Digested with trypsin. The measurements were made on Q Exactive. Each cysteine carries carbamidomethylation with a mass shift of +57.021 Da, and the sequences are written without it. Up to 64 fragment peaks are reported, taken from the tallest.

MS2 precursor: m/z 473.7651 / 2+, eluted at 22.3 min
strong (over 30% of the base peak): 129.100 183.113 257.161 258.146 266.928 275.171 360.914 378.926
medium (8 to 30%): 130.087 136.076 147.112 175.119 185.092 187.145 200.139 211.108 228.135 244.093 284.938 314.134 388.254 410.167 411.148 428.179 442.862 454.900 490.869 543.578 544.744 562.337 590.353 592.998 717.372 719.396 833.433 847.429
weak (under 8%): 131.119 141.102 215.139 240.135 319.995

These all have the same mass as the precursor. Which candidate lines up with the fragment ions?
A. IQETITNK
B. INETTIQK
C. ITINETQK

(B)
Counting the matched b and y ions gives 2 for A, 7 for B and 4 for C.

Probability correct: 0.99
Ions assigned:
147.112,y1
275.171,y2
388.254,y3
590.353,y5
719.396,y6
833.433,y7
228.135,b2
130.087,y1-NH3
257.161,y2-H2O
258.146,y2-NH3
211.108,b2-NH3
200.139,a2